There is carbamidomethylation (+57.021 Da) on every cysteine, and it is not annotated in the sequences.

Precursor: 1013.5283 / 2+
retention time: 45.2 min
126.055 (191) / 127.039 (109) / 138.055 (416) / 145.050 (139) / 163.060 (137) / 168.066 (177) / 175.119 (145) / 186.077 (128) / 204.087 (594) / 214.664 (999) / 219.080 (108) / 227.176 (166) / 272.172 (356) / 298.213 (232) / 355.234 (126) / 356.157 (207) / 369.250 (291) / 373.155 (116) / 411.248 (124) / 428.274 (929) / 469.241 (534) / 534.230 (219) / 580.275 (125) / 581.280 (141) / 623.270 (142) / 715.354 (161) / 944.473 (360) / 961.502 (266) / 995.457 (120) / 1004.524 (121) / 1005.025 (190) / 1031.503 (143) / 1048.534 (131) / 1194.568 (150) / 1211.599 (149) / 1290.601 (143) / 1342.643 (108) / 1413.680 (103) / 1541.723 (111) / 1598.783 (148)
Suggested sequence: LLAAVEAFYSPPSHDRPR [0.99]
Formula: C92H140N26O26
Error: -0.6 ppm
Explained intensity: 49%
Precursor neutral mass: 2025.042 Da
Order taken from the database: V5-E6, A7-F8, P11-D15
Ion assignments:
126.055 (191) [?] / 127.039 (109) [?] / 138.055 (416) [?] / 145.050 (139) [?] / 163.060 (137) [?] / 168.066 (177) [?] / 175.119 (145) [y1] / 186.077 (128) [?] / 204.087 (594) [?] / 214.664 (999) [?] / 219.080 (108) [?] / 227.176 (166) [b2] / 272.172 (356) [y2] / 298.213 (232) [b3] / 355.234 (126) [LAAV internal] / 356.157 (207) [?] / 369.250 (291) [b4] / 373.155 (116) [?] / 411.248 (124) [y3-NH3] / 428.274 (929) [y3] / 469.241 (534) [?] / 534.230 (219) [PPSHD internal] / 580.275 (125) [?] / 581.280 (141) [?] / 623.270 (142) [?] / 715.354 (161) [y12^2+] / 944.473 (360) [y8-NH3] / 961.502 (266) [y8] / 995.457 (120) [?] / 1004.524 (121) [p-H2O^2+] / 1005.025 (190) [p-NH3^2+] / 1031.503 (143) [y9-NH3] / 1048.534 (131) [y9] / 1194.568 (150) [y10-NH3] / 1211.599 (149) [y10] / 1290.601 (143) [?] / 1342.643 (108) [?] / 1413.680 (103) [?] / 1541.723 (111) [y13-NH3] / 1598.783 (148) [b15]

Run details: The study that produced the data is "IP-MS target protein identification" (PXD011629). Conditions of this sample: material: SDS-PAGE gel band of immunoprecipitate; treatment: immunoprecipitation with monoclonal antibody; extract: antibody pull-down, in-gel digest. The proteins were cleaved with trypsin. Fragmentation was carried out by HCD.